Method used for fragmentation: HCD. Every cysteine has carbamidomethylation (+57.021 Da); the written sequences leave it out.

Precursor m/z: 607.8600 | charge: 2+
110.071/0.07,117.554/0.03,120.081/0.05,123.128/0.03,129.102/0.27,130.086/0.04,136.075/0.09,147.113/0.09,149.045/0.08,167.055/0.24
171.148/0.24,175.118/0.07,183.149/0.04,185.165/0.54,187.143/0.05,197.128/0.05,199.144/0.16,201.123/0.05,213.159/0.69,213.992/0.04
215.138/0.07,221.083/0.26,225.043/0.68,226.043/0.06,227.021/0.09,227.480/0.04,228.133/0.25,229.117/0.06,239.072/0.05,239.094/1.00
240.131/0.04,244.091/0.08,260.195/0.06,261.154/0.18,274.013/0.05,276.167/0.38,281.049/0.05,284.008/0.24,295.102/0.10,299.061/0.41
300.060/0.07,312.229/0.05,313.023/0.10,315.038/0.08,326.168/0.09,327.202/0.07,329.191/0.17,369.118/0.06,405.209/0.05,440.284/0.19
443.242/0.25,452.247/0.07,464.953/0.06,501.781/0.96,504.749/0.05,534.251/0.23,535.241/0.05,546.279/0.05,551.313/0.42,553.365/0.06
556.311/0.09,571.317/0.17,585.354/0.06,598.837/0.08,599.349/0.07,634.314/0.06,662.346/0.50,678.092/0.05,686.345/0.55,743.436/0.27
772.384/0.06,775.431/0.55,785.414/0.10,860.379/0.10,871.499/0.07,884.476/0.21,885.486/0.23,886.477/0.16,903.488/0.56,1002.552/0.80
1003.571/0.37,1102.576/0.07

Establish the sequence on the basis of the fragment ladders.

Precursor at m/z 607.8600 and 2+, hence neutral mass 1213.705 Da.

y fragments, read from the C-terminus, starting with one water and one proton (19.018):
y1 175.118: +156.100 = R
y2 276.167: +101.049 = T
y3 405.209: +129.042 = E
y4 534.251: +129.042 = E
y5 662.346: +128.095 = K
y6 775.431: +113.085 = L/I
y7 903.488: +128.057 = Q
y8 1002.552: +99.064 = V
Taking the last y ion from MH+ leaves 212.16 = a mass that would fit L/I + V

We read the b series from the N-terminus, starting from a proton (1.007):
b2 213.159: +212.152 = a mass that would fit L/I + V
b3 312.229: +99.070 = V
b4 440.284: +128.055 = Q
b5 553.365: +113.081 = L/I

That gives <212.152>VQLKEETR; these steps do not settle the rest. Mass does not tell L from I, so L stands for either.

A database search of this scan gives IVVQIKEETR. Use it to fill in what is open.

212.152 = IV (calculated 212.152)
Its calculated mass is 1213.703 Da, and the precursor gives 1213.705.

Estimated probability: 0.99
Assigned peaks: int VV-CO 171.15, y(1) 175.12, a(2) 185.17, int VV 199.14, b(2) 213.16, int VQ 228.13, y(2) 276.17, b(3) 312.23, int VVQ 327.20, y(3) 405.21, b(4) 440.28, y(7)-H2O(2+) 443.24, y(7)(2+) 452.25, y(8)(2+) 501.78, y(4) 534.25, y(9)(2+) 551.31, b(5) 553.37, precursor-NH3(2+) 599.35, y(5) 662.35, y(6) 775.43, y(7)-H2O 885.49, y(7) 903.49, y(8) 1002.55